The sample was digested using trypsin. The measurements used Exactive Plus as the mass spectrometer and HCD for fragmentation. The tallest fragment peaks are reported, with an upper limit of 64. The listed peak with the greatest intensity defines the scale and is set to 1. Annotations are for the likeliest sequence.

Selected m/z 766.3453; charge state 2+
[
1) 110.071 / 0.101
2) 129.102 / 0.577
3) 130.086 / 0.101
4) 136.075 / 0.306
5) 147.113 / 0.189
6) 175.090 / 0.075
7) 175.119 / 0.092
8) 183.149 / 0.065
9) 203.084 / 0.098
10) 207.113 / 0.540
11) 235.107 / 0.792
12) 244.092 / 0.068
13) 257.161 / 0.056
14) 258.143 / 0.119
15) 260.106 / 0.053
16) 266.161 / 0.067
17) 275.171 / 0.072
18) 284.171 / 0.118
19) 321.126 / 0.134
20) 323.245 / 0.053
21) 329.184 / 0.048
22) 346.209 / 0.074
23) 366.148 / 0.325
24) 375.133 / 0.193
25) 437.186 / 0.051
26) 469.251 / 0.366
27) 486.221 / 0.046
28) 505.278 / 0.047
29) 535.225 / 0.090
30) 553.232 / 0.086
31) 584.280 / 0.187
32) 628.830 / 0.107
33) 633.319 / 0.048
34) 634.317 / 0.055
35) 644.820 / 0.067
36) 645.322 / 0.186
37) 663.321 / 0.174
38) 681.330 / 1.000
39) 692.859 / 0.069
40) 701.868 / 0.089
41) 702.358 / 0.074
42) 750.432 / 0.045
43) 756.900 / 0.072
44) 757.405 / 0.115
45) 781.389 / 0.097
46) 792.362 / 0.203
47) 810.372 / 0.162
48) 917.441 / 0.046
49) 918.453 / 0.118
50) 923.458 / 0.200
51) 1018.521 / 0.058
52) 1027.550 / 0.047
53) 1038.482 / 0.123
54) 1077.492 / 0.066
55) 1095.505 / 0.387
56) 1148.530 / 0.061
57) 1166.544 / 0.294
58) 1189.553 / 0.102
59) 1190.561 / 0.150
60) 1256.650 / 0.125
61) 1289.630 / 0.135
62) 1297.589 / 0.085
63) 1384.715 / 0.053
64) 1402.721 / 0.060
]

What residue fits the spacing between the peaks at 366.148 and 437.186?
A residue mass of 71.037, that of alanine (A), matches the observed gap of 71.038.

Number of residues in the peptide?
The peptide has 15 residues.

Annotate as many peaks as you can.
y1 at 147.113; y2 at 284.171; y5 at 469.251; y6 at 584.280; y7 at 681.330; y8 at 810.372; y9 at 923.458; y10 at 1038.482; y11 at 1095.505; y12 at 1166.544; y13 at 1297.589; b2 at 235.107; b3 at 366.148; b4 at 437.186; y1-H2O at 129.102; y1-NH3 at 130.086; y2-H2O at 266.161; y8-H2O at 792.362; y11-H2O at 1077.492; y12-H2O at 1148.530; a2 at 207.113; int(MA-CO) at 175.090; int(MA) at 203.084; int(AGD) at 244.092; int(MAG) at 260.106; int(MAGD) at 375.133; int(PN[+0.9840]GGAH) at 535.225; imm H at 110.071; imm Y at 136.075

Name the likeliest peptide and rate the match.
1) AYMAGDIEPN[+0.9840]GGAHK [99%]

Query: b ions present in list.
b2, b3 and b4.

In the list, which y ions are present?
y1, y2, y5, y6, y7, y8, y9, y10, y11, y12 and y13.

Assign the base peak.
Peak m/z 681.330 -> y7: the last 7 residues (PNGGAHK), charge 1+.

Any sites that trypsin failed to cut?
No missed sites.